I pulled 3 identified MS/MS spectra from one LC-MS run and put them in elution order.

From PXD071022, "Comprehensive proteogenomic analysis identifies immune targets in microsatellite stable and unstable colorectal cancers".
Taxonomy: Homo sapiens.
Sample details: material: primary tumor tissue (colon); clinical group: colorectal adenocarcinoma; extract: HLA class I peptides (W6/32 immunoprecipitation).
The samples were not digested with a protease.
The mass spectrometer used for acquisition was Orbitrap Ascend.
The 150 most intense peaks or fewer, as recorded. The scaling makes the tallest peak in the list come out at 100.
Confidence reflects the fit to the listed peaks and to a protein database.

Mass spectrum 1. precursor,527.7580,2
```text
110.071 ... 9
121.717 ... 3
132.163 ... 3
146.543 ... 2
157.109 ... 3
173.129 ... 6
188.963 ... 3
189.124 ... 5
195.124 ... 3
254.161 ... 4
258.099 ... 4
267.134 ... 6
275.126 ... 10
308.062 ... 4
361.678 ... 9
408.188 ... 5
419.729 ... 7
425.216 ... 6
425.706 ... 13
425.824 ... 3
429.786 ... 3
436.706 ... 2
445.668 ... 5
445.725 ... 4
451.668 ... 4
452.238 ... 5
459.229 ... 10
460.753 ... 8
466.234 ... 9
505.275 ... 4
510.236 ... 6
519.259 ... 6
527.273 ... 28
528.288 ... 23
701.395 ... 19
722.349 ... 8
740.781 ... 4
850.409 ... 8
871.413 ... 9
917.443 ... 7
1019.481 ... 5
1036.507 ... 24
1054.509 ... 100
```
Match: HHEKGAQTF
Estimated probability: 95%
Close rivals: none
PTMs: none | Precursor error: +2.1 ppm | Cleavages seen: 4 of 8 | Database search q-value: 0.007
Fragment assignments:
mz,ion
267.134,y2 +TF
466.234,y4 +AQ
917.443,y8
459.229,y8^2+
275.126,b2 +HH
871.413,b8-H2O
436.706,b8-NH3^2+
1054.509,p
110.071,immonium H

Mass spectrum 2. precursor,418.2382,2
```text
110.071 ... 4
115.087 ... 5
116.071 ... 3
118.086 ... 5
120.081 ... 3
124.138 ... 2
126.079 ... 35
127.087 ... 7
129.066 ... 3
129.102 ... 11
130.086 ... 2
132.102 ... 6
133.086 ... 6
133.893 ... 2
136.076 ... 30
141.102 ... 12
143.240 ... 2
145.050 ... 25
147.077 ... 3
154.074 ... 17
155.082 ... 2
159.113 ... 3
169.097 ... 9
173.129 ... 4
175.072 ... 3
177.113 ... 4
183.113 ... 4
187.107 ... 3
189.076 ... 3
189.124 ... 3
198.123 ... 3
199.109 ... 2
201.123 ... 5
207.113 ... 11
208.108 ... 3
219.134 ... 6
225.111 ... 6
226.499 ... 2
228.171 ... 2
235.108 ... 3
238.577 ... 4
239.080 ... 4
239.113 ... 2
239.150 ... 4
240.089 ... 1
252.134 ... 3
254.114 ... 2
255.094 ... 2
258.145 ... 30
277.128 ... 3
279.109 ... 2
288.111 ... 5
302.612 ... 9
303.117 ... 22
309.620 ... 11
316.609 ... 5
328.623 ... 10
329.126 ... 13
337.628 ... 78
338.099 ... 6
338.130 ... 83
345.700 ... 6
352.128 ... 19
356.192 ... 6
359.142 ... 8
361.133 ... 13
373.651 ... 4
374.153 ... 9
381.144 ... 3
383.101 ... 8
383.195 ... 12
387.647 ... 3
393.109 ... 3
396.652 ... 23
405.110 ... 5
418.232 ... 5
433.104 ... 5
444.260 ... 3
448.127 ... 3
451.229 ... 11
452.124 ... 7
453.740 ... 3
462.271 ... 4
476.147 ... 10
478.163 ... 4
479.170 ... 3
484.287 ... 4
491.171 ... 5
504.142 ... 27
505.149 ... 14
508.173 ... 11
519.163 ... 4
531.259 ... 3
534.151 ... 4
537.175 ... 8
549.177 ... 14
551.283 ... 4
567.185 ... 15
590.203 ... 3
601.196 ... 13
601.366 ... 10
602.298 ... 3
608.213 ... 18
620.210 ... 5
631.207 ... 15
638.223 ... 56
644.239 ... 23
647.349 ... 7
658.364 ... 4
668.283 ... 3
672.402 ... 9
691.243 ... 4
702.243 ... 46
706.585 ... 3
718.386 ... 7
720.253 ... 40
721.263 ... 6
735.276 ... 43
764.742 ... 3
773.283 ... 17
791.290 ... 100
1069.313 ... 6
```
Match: YAKVQGAV
Estimated probability: 90%
Close rivals: none
PTMs: none | Precursor error: +2.3 ppm | Cleavages seen: 5 of 7 | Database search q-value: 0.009
Fragment assignments:
mz,ion
118.086,y1 +V
189.124,y2 +A
601.366,y6
672.402,y7 +A
235.108,b2 +YA
462.271,b4 +KV
647.349,b6 +QG
718.386,b7 +A
356.192,y4-H2O
444.260,b4-H2O
207.113,a2
136.076,immonium Y

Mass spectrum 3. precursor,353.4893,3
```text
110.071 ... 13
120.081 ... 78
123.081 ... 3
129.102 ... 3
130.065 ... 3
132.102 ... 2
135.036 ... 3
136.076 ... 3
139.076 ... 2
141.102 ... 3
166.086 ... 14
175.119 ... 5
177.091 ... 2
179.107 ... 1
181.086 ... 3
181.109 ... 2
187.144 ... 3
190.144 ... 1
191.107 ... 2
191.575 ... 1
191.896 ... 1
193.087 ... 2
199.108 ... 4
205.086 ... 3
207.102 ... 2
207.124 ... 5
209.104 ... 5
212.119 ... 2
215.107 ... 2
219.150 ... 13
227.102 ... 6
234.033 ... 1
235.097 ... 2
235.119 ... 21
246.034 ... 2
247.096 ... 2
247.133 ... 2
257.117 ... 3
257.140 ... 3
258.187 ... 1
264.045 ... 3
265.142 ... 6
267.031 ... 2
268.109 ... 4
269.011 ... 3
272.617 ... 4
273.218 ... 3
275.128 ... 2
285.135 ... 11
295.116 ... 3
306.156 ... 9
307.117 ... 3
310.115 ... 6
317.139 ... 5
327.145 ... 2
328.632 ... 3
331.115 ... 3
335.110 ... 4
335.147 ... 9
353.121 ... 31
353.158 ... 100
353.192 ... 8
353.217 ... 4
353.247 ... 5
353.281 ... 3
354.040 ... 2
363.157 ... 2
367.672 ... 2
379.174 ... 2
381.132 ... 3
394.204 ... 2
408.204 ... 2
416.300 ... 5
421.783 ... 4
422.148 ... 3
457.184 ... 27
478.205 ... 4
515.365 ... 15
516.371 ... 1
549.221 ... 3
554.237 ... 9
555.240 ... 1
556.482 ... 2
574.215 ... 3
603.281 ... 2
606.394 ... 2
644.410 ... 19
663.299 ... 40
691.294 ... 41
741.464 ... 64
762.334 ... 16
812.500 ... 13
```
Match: FHGDPHAMF
Estimated probability: 99%
Close rivals: none
PTMs: none | Precursor error: +2.0 ppm | Cleavages seen: 6 of 8 | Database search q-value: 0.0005
Fragment assignments:
mz,ion
166.086,y1 +F
285.135,b2 +FH
457.184,b4 +GD
554.237,b5 +P
691.294,b6 +H
762.334,b7 +A
257.140,a2
663.299,a6
306.156,int PHA
310.115,int HGD
110.071,immonium H
120.081,immonium F
555.240,b5 13C